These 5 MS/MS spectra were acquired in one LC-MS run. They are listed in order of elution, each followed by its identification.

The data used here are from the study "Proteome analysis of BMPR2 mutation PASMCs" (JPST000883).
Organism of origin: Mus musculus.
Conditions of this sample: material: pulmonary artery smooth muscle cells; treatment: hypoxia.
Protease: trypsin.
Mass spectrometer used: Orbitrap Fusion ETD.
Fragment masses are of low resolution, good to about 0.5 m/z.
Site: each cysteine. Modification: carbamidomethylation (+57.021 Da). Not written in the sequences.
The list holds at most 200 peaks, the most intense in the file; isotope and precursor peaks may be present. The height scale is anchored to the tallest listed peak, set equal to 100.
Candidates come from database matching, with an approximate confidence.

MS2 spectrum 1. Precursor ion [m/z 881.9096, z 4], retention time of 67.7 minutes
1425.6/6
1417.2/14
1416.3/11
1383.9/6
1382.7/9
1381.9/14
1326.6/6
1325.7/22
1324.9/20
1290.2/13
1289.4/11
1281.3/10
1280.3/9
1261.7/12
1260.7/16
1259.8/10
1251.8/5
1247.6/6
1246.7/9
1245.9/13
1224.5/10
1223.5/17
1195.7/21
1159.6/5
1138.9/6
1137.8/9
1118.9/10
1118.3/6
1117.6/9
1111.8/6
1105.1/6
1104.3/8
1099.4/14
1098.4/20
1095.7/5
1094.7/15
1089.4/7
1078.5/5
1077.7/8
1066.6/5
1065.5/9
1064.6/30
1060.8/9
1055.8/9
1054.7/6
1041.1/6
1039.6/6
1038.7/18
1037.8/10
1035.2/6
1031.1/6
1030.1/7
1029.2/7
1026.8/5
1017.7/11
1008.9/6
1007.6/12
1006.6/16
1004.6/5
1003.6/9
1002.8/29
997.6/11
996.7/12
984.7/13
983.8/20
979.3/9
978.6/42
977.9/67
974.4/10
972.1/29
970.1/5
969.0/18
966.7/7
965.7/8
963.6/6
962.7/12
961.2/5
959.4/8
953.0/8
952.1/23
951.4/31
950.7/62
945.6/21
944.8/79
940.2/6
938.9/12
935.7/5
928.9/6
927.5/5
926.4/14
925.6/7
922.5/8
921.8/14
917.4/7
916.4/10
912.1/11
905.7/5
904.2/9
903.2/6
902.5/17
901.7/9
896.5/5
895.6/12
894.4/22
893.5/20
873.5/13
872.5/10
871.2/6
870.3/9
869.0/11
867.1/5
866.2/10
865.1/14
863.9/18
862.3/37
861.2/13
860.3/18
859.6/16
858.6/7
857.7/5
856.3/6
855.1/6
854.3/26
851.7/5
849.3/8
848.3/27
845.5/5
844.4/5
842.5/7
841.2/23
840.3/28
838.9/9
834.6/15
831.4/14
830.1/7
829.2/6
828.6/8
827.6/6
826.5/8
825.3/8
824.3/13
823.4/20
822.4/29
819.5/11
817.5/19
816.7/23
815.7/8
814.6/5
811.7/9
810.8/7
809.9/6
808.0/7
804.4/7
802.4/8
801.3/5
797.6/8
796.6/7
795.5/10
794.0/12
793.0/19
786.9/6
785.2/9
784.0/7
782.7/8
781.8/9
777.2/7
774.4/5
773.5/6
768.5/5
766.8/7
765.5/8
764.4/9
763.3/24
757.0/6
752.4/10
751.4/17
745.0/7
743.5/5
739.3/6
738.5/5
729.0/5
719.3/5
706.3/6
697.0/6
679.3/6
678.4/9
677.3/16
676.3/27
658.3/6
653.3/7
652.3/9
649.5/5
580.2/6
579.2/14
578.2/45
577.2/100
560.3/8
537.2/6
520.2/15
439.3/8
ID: SQLEAVFLRDWESPYSHDLDTSANSVGNACR (very likely, 90%)
Bonds covered: 7 of 30
Fragment annotation: y4 at 520.2; y5 +G at 577.2; y6 +V at 676.3; y7 +S at 763.3; b10 at 1159.6; b19++ at 1137.8; b24++ at 1381.9; b25+++ +S at 950.7; b29+++ at 1064.6; y5 iso1 at 578.2; y7 iso1 at 764.4

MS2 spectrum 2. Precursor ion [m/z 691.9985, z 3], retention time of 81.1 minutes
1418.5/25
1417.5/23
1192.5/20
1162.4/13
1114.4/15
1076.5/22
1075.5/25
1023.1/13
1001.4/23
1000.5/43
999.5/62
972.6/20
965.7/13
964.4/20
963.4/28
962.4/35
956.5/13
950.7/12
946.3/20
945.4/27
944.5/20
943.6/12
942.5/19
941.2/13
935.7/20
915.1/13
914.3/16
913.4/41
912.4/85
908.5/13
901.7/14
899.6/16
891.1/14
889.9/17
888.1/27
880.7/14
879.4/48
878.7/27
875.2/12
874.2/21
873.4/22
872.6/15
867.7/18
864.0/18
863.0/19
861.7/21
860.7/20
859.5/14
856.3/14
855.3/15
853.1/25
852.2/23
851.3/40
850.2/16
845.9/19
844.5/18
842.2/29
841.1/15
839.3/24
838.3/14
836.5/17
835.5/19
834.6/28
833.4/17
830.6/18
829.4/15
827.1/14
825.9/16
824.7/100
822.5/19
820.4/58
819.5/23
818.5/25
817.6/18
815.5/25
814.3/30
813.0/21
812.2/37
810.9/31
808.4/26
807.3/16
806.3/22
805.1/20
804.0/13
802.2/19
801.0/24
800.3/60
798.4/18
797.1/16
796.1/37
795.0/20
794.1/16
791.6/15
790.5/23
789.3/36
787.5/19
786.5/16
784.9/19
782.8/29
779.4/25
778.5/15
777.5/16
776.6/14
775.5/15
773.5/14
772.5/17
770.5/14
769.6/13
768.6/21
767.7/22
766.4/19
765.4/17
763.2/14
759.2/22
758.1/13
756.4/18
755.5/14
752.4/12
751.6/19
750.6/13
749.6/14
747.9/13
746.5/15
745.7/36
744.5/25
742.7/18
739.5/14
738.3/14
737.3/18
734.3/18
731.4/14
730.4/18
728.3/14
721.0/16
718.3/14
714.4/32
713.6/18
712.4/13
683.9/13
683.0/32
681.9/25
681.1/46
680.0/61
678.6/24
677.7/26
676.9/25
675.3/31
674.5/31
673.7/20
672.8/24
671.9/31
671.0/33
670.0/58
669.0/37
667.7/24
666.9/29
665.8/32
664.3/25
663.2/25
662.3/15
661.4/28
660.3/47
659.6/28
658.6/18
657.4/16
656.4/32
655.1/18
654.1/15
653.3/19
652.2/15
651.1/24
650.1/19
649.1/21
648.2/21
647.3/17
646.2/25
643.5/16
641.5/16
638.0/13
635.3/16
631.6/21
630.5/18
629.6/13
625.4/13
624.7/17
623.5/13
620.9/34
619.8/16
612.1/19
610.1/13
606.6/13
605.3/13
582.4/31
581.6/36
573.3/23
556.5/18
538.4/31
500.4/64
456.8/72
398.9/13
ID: LWSNFWGALSPNEYYAR (very likely, 90%)
Bonds covered: 8 of 16
Fragment annotation: y7 at 912.4; y8 +S at 999.5; y8++ at 500.4; y11++ +GAL at 620.9; y13++ +FW at 787.5; y14++ +N at 844.5; y15++ +S at 888.1; b5 at 648.2; b8 +WGA at 962.4; b9 +L at 1075.5; b9++ at 538.4; b10++ +S at 581.6; y7 iso1 at 913.4; y8 iso1 at 1000.5

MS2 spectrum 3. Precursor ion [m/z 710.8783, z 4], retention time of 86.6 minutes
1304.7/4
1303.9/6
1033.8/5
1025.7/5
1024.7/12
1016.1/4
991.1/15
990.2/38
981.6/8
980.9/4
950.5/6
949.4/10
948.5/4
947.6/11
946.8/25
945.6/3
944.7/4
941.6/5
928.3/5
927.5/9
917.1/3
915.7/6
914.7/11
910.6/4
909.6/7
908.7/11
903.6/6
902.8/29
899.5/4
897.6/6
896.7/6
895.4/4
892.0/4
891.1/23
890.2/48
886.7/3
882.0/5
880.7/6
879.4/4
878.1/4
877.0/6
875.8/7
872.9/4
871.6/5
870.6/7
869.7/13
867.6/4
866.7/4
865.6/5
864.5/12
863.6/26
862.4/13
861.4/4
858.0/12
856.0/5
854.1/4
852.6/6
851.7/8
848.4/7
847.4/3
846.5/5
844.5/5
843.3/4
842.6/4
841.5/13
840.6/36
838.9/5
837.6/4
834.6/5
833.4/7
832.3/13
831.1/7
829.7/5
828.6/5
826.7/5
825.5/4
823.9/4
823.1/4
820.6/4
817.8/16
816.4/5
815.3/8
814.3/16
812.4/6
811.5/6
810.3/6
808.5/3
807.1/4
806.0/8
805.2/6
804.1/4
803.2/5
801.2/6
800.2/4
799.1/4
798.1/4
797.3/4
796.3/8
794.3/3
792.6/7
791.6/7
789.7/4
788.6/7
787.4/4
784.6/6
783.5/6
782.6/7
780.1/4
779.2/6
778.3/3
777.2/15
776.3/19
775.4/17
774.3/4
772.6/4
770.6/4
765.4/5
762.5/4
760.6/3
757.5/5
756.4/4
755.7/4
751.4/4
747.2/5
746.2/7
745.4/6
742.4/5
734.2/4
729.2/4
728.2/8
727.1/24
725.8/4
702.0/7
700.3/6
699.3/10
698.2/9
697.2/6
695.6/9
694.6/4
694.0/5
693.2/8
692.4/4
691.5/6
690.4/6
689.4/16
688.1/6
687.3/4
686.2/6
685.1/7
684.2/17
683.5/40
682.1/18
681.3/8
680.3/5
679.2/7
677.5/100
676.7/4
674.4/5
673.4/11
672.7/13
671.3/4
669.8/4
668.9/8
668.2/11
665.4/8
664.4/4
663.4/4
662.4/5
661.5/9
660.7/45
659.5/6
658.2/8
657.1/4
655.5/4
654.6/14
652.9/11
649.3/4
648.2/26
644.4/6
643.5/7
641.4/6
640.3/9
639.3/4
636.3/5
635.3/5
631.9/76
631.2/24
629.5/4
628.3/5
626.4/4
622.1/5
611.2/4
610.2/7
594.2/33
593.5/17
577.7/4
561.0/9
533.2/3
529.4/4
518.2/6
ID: VLEDALAAIGREDVVQVLSSPAESSSVV (very likely, 90%)
Bonds covered: 8 of 27
Fragment annotation: y8 at 775.4; y9 +S at 862.4; y10 +S at 949.4; b13++ at 677.5; b14++ +V at 727.1; b15++ +V at 776.3; b16++ +Q at 840.6; b17++ +V at 890.2; b18++ +L at 946.8; b19++ +S at 990.2; b20-H2O++ at 1024.7; y10 iso1 at 950.5

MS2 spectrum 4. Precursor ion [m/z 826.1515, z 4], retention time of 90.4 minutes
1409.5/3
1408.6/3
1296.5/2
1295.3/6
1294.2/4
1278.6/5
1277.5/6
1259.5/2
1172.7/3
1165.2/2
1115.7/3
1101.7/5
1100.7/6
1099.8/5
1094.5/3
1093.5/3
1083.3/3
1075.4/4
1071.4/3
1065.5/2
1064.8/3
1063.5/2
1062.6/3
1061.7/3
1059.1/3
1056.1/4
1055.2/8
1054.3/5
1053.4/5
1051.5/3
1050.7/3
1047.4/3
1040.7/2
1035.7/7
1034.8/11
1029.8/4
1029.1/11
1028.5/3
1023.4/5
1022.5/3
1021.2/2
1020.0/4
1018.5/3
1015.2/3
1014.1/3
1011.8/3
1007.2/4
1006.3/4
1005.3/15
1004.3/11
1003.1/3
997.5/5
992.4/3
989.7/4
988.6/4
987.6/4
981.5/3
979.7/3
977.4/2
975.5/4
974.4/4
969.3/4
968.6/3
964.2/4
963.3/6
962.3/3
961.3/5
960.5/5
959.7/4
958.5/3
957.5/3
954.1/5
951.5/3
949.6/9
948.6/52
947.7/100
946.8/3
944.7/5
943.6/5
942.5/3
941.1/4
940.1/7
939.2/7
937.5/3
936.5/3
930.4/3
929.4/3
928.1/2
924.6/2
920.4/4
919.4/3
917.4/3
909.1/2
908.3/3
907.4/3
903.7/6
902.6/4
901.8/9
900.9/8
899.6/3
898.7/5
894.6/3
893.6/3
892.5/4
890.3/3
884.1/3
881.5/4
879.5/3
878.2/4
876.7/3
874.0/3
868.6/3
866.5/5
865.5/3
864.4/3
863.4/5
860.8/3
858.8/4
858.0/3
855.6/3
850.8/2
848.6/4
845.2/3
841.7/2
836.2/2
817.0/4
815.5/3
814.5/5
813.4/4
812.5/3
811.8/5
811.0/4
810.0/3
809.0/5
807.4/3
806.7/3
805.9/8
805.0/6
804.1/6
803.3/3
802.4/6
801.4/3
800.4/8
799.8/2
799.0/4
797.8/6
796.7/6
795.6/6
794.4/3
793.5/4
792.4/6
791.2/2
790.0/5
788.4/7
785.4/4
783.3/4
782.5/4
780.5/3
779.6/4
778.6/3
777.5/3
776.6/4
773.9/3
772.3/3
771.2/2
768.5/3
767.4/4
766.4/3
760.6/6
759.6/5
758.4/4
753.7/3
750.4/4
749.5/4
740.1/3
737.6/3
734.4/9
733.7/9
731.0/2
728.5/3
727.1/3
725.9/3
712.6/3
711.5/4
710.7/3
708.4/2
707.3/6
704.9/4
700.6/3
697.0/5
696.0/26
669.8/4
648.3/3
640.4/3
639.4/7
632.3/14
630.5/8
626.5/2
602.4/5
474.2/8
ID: SLYDDIEAGETTLPGDAIHTMIENLQPETK (very likely, 90%)
Bonds covered: 7 of 29
Fragment annotation: y4 at 474.2; y17++ at 947.7; y17+++ at 632.3; y18++ +L at 1004.3; y28+++ at 1034.8; b6 at 707.3; b8 +EA at 907.4; b10 +GE at 1093.5; b13 +TTL at 1408.6; b6 iso1 at 708.4; b13 iso1 at 1409.5

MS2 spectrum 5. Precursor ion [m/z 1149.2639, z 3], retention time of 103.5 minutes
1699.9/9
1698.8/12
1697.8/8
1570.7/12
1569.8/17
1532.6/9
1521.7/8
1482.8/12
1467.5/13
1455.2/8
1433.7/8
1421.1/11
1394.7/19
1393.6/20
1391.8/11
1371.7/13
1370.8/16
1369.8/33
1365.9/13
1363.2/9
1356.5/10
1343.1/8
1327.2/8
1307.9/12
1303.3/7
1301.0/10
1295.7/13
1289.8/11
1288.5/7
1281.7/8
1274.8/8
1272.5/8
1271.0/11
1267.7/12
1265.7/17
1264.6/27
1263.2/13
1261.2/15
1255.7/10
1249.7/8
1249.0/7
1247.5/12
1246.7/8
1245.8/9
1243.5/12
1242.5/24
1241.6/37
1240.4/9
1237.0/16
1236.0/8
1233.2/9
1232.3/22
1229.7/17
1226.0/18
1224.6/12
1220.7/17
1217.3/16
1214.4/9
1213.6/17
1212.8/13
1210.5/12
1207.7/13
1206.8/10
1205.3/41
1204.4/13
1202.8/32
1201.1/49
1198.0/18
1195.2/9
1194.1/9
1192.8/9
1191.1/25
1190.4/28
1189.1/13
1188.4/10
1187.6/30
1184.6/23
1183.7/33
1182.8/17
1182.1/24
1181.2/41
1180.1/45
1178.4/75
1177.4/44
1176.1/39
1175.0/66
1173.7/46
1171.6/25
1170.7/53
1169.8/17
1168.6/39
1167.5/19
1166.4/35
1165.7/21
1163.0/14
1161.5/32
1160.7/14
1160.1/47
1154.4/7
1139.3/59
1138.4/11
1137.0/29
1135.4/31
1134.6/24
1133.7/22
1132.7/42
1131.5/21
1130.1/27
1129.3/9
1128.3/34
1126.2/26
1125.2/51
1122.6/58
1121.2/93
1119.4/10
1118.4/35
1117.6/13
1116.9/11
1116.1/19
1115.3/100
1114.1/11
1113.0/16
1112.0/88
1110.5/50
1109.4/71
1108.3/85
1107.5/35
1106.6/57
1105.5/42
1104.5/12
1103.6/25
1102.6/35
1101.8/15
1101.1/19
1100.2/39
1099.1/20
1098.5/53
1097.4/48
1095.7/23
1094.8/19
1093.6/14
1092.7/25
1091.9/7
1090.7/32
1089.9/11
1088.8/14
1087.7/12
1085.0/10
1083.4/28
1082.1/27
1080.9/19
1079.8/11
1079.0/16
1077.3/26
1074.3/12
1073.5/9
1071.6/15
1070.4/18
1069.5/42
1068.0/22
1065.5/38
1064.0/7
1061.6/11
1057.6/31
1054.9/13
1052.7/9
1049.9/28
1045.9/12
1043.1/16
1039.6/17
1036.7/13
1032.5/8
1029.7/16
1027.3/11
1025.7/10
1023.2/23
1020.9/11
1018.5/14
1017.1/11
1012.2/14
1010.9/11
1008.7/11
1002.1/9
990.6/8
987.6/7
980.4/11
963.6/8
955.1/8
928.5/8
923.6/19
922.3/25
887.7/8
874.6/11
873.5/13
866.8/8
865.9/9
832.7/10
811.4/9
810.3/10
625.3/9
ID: (-17.03)-QRDELGQGLQGVEQKVQSLQATFGTFESLLR (very likely, 90%)
Bonds covered: 14 of 30
Fragment annotation: y9 at 1069.5; y10 +T at 1170.7; y11 +A at 1241.6; y12 +Q at 1369.8; y13 +L at 1482.8; y14 +S at 1569.8; y15 +Q at 1697.8; y18++ +QKV at 1027.3; b5 at 625.3; b7 +GQ at 810.3; b9 +GL at 980.4; b10 +Q at 1108.3; b12 +GV at 1264.6; b13 +E at 1393.6; b14 +Q at 1521.7; b22++ at 1189.1; y9 iso1 at 1070.4; b10 iso1 at 1109.4; y10 iso1 at 1171.6; y11 iso1 at 1242.5; b12 iso1 at 1265.7; y12 iso1 at 1370.8; b13 iso1 at 1394.7; y14 iso1 at 1570.7